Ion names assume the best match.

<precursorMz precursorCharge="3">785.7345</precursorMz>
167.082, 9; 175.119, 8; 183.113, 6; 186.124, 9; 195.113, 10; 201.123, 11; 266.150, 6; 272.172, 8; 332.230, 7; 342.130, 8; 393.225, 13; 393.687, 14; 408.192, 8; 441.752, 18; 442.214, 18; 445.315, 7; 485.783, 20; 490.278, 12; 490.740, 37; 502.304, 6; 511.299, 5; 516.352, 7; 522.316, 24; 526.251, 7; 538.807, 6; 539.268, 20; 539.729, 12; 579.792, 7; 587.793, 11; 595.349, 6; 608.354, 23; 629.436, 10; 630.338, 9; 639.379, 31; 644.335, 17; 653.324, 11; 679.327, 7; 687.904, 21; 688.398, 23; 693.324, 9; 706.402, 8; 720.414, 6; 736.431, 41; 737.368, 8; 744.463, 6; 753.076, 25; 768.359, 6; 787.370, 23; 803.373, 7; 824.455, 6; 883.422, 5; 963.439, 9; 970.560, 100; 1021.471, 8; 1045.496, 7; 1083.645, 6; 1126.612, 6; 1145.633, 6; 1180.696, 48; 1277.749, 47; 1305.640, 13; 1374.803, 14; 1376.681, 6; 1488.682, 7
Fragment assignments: 332.23 -> y3 +GKK | 445.32 -> y4 +L | 516.35 -> y5 +A | 629.44 -> y6 +I | 744.46 -> y7 +D | 970.56 -> y9 +PE | 485.78 -> y9²⁺ | 1083.65 -> y10 +I | 1180.70 -> y11 +P | 1277.75 -> y12 +P | 639.38 -> y12²⁺ | 1374.80 -> y13 +P | 687.90 -> y13²⁺ | 736.43 -> y14²⁺ +P | 186.12 -> b2 +KG | 539.73 -> b9²⁺ | 693.32 -> b12²⁺ +PPI | 266.15 -> b3-NH3 | 522.32 -> b5-H3PO4 | 393.69 -> b7-H3PO4²⁺ | 883.42 -> b8-H3PO4 | 442.21 -> b8-H3PO4²⁺ | 490.74 -> b9-H3PO4²⁺ | 539.27 -> b10-H3PO4²⁺ | 587.79 -> b11-H3PO4²⁺ | 644.34 -> b12-H3PO4²⁺ | 753.08 -> p-H3PO4³⁺ | 195.11 -> internal PP | 342.13 -> internal PED | 502.30 -> internal PPPPI | 526.25 -> internal PEDIA | 688.40 -> y13²⁺ M+1
Candidate: KGPRT[Phospho]PS[Phospho]PPPPIPEDIALGKK
Certainty: 0.99
Modified residues: phosphorylation on T5 and phosphorylation on S7
Molecular formula: C100H169N27O34P2
Calculated monoisotopic mass: 2354.1800 Da
Share of listed intensity explained: 68%

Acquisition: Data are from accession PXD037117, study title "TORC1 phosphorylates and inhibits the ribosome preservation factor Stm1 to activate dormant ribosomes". Species in the dataset: Saccharomyces cerevisiae and Homo sapiens. Recorded for this sample: extract: phosphopeptides (Fe(III)-IMAC enrichment). MS instrument: Orbitrap Fusion Lumos.